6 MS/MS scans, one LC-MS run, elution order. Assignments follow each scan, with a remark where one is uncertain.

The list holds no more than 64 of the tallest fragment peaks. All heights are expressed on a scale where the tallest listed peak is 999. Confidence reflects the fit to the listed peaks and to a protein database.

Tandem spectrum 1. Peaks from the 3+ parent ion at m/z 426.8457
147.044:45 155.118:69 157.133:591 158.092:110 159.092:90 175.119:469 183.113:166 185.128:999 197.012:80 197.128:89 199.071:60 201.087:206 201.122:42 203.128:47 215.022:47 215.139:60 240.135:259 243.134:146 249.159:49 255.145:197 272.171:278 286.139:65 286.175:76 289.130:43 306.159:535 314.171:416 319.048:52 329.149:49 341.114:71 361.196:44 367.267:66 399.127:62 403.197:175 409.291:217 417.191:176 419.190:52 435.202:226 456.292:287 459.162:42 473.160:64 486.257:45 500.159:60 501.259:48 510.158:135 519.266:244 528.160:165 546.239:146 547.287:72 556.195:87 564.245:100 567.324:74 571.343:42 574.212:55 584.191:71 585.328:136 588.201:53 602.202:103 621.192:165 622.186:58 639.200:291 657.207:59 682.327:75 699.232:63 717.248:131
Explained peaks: y1-NH3 158.092 | y1 175.119 | b3 286.139 | y2-NH3 289.130 | y2 306.159 | y3-H2O 417.191 | y3 435.202 | y9-H2O²⁺ 574.212 | y4 588.201 | y5-H2O 699.232 | y5 717.248
Suggested sequence: LGDLYEEEMR with an aluminium ion in place of three protons (+23.958 Da); the site is not settled (0.90)
Taxon: Homo sapiens

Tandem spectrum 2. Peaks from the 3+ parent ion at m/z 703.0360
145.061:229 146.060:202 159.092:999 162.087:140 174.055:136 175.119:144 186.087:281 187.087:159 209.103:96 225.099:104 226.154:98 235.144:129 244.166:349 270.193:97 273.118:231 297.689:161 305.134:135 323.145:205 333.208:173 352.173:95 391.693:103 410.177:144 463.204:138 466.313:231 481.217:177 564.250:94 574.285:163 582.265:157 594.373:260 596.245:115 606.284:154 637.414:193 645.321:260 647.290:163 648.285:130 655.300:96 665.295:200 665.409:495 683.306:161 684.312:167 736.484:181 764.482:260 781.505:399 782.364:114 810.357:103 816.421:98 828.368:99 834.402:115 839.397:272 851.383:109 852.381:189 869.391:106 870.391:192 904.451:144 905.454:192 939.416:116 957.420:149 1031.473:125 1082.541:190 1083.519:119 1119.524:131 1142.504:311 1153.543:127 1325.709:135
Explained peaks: W immonium 159.092 | b3-H2O²⁺ 175.119 | y2-H2O 226.154 | y2 244.166 | b2 270.193 | b5²⁺ 297.689 | b6²⁺ 333.208 | y7²⁺ 391.693 | b4 466.313 | y5 574.285 | b5 594.373 | a6 637.414 | y6 645.321 | b6 665.409 | a7 736.484 | b7 764.482 | y8 839.397 | y11 1153.543 | b12 1325.709
Suggested sequence: RIPVQAVW[Trp->Kynurenin]AGWGHASENPK (0.85); RIPVQAVWAGW[Trp->Kynurenin]GHASENPK (0.05)
Too few site-determining ions to place the modification firmly.
Modified residues: oxidation to kynurenine on W8; Formula: C95H143N29O26; Matched intensity: 40%; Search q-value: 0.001

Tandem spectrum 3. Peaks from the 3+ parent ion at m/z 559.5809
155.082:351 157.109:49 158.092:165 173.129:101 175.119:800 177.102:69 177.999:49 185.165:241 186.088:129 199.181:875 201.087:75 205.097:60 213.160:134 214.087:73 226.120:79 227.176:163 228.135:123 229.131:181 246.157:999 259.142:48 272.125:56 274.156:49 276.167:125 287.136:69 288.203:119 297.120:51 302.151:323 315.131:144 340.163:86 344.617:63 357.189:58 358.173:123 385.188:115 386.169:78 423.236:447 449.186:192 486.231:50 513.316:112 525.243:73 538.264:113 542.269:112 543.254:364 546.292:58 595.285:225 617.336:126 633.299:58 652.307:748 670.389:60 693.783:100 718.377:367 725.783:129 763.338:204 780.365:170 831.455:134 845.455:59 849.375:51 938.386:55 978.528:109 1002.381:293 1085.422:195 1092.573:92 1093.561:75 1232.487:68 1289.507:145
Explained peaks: int PG 155.082 | y1-H2O 157.109 | y1-NH3 158.092 | y1 175.119 | int GF-CO 177.102 | int QG 186.088 | a2 199.181 | int GF 205.097 | b2 227.176 | y2-NH3 259.142 | y2 276.167 | int PGF 302.151 | y3 423.236 | int PGFM[Oxidation] 449.186 | y4 538.264 | y5 595.285 | y6 652.307 | y12-CH4SO²⁺ 693.783 | y12²⁺ 725.783 | y7-NH3 763.338 | y7 780.365 | y8 1002.381 | y9-CH4SO 1085.422 | y10-CH4SO 1232.487 | y11-CH4SO 1289.507
Suggested sequence: IIPGFM[Oxidation]C[Cysteinyl]QGGDFTR (0.85); IIP[Oxidation]GFMC[Cysteinyl]QGGDFTR (0.05)
Too few site-determining ions to place the modification firmly.
Modified residues: oxidation on M6 and cysteinylation on C7; Formula: C71H109N19O22S3; Matched intensity: 55%; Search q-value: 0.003

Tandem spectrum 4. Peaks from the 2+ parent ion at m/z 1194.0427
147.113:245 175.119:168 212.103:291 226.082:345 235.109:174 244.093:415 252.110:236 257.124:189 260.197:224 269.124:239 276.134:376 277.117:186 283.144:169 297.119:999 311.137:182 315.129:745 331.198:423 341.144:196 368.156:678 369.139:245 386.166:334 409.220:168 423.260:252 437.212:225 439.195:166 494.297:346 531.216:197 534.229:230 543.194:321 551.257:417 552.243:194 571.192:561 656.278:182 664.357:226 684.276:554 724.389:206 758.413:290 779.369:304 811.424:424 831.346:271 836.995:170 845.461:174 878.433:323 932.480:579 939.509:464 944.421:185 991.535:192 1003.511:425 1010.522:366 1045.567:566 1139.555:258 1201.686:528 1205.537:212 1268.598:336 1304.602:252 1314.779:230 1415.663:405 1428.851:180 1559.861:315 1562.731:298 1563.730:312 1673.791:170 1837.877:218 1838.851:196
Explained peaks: y1 147.113 | b2-H2O 226.082 | b2 244.093 | int NAA 257.124 | y2 260.197 | b3-H2O 297.119 | b3 315.129 | b4-H2O 368.156 | b4-NH3 369.139 | b4 386.166 | y3 423.260 | y4 494.297 | b5-H2O 531.216 | y6 724.389 | y7 811.424 | y9 1010.522 | y10 1139.555 | y11 1268.598 | y12 1415.663 | y13 1562.731 | y13 isotope 1563.730 | y15 1838.851
Suggested sequence: ENAAYFQ[Deamidated]FFEEAQSTEAYLK (0.65); ENAAYFQFFEEAQSTEAYLK picked at isotope +1 (0.30)
A deamidated peptide is hard to tell from a heavier isotope of the unmodified one.
Taxon: Homo sapiens

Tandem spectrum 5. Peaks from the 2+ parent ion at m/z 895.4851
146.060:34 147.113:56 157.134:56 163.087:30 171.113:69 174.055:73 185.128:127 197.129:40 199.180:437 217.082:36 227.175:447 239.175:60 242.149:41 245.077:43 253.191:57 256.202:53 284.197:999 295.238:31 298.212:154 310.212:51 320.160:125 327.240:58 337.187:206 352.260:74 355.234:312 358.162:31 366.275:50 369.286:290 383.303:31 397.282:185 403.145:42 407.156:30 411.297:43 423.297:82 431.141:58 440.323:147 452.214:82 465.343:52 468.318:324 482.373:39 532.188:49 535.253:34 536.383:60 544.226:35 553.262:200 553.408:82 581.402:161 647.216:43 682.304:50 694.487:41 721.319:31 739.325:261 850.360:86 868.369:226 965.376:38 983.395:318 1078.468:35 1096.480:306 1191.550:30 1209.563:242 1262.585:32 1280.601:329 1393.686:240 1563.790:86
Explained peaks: y1 147.113 | int LA-CO 157.134 | int LG 171.113 | int LA 185.128 | a2 199.180 | int TD 217.082 | b2 227.175 | int DE 245.077 | a3 256.202 | b3 284.197 | int ILA 298.212 | y2-NH3 320.160 | y2 337.187 | int GILA 355.234 | int IDE 358.162 | a4 369.286 | b4 397.282 | int GETD 403.145 | int TDW[Trp->Kynurenin] 407.156 | int ILAL 411.297 | int DEGE 431.141 | y3 452.214 | y4-H2O 535.253 | y4 553.262 | a6 553.408 | b6 581.402 | y5 682.304 | b7 694.487 | y6-H2O 721.319 | y6 739.325 | y7-H2O 850.360 | y7 868.369 | y8-H2O 965.376 | y8 983.395 | y9-H2O 1078.468 | y9 1096.480 | y10-H2O 1191.550 | y10 1209.563 | y11-H2O 1262.585 | y11 1280.601 | y12 1393.686 | y14 1563.790
Suggested sequence: ILGILALIDEGETDW[Trp->Kynurenin]K (0.90)
Modified residues: oxidation to kynurenine on W15; Formula: C81H132N18O27; Matched intensity: 82%; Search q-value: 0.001; Taxon: Homo sapiens

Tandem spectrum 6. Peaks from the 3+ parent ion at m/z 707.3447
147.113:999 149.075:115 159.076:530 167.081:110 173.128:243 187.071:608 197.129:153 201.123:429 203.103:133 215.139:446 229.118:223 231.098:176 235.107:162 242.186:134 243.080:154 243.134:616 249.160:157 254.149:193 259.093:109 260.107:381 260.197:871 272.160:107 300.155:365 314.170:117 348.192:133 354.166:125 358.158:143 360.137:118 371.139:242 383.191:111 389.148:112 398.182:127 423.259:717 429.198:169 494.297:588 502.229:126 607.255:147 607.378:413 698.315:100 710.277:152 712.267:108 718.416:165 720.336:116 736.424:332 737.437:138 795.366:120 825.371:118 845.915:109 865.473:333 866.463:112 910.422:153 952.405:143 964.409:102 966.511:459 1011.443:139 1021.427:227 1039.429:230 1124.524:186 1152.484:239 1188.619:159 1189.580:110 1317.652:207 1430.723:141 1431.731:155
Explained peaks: y1 147.113 | a2 159.076 | int SL-CO 173.128 | b2 187.071 | int LT-H2O 197.129 | int SL 201.123 | int TE-CO 203.103 | int LT 215.139 | int DL 229.118 | int TE 231.098 | int AY 235.107 | y2-H2O 242.186 | int LE 243.134 | int EE 259.093 | int MQ 260.107 | y2 260.197 | a3 272.160 | b3 300.155 | int ELA 314.170 | int LAY 348.192 | int DLE 358.158 | int TEE 360.137 | int EMQ-H2O 371.139 | int EMQ 389.148 | y3 423.259 | b4 429.198 | y4 494.297 | y5 607.378 | y6-H2O 718.416 | y6 736.424 | y7 865.473 | y8 966.511
Suggested sequence: ADLEMQIESLTEELAYLK, carrying an aluminium ion in place of three protons (+23.958 Da) at an undetermined site (0.90)
Taxon: Homo sapiens

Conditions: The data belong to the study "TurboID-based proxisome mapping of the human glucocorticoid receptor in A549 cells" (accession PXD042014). The sample was prepared from Homo sapiens. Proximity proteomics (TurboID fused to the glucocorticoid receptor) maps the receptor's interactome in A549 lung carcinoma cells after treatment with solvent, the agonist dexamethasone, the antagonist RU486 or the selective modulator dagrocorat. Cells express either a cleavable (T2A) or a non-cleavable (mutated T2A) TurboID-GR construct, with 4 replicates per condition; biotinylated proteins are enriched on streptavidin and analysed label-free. The digest was prepared with trypsin. Instrument and fragmentation method: Q Exactive HF, HCD.